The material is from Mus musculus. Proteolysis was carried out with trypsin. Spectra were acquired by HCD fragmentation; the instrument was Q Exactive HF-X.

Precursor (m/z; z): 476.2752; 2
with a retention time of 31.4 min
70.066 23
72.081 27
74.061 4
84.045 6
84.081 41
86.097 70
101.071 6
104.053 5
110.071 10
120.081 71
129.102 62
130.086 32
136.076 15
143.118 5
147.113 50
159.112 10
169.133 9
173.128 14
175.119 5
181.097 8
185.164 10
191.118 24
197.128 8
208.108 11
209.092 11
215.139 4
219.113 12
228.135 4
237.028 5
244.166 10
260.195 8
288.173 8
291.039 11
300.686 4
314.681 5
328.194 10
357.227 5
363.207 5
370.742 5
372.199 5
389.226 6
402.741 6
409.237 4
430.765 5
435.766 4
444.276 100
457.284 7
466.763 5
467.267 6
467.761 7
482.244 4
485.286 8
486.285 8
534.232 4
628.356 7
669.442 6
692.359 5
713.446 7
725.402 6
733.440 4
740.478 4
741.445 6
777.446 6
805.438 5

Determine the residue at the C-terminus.
Lysine, written K.

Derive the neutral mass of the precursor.
The expression (m/z − 1.00728) × 2 evaluates to 950.536 Da.

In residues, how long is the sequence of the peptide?
Residues: 8.

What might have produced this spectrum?
FAIRGM(ox)LK (high)

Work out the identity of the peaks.
84.08	imm. K-NH3
86.10	imm. L/I
104.05	imm. M
120.08	imm. F
129.10	y1-H2O
130.09	y1-NH3
147.11	y1
191.12	a2
219.11	b2
260.20	y2
370.74	y7-CH4SO(2+)
402.74	y7(2+)
444.28	parent-CH4SO(2+)
467.27	parent-H2O(2+)
467.76	parent-NH3(2+)
628.36	b6-CH4SO
669.44	y6-CH4SO
692.36	b6
733.44	y6
740.48	y7-CH4SO
741.45	b7-CH4SO
777.45	a7
805.44	b7

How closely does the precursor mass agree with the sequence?
By calculation the m/z is 476.2759, which means an error of -1.4 ppm.

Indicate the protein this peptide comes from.
HECT domain E3 ubiquitin protein ligase 4 (Hectd4, E9Q2E4), residues 2783 to 2790.

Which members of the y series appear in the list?
y1, y2, y6 and y7.